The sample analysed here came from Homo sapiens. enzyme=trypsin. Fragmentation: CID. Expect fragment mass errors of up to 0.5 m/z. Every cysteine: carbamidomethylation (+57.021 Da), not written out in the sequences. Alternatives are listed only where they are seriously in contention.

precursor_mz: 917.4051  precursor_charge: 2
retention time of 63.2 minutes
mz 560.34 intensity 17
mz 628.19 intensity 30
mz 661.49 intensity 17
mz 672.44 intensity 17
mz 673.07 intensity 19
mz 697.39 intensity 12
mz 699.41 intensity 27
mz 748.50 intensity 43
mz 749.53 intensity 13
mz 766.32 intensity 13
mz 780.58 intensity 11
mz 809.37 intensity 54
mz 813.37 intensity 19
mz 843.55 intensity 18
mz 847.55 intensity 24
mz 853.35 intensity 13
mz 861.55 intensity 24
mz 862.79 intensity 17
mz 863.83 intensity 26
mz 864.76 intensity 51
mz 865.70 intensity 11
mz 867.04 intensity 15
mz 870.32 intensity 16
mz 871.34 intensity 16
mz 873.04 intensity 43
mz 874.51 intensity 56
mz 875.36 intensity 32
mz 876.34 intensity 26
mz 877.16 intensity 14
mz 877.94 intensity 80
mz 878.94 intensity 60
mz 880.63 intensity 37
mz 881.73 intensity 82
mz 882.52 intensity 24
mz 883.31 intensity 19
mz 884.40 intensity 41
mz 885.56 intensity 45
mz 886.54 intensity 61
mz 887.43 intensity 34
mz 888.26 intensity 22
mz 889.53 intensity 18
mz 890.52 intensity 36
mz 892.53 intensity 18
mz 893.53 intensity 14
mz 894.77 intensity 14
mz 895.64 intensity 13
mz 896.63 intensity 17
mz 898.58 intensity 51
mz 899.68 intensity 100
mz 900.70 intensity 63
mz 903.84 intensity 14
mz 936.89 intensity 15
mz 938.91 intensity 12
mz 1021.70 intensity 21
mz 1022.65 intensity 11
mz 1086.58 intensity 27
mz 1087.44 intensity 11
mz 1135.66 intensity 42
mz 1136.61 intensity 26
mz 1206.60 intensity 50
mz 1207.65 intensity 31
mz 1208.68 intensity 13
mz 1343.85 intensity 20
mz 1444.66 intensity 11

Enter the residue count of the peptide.
Length: 17 residues.

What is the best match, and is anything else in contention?
GGCSEHANCLSTGLNTR - 0.99

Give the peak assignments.
560.34 -> y(5), 628.19 -> b(6), 661.49 -> y(6), 672.44 -> y(12)++, 699.41 -> b(7), 748.50 -> y(7), 749.53 -> y(7) M+1, 780.58 -> y(14)++, 813.37 -> b(8), 843.55 -> y(8)-H2O, 861.55 -> y(8), 1021.70 -> y(9), 1022.65 -> y(9) M+1, 1086.58 -> b(10), 1087.44 -> b(10) M+1, 1135.66 -> y(10), 1136.61 -> y(10) M+1, 1206.60 -> y(11), 1207.65 -> y(11) M+1, 1343.85 -> y(12), 1444.66 -> b(14)

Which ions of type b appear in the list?
b6, b7, b8, b10 and b14.

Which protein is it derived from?
Stabilin-1 (STAB1, Q9NY15), residues 2142 to 2158.

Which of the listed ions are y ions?
y5, y6, y7, y8, y9, y10, y11, y12 and y14.

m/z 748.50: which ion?
Identity of m/z 748.50: y(7) - the last 7 residues (STGLNTR), charge 1+.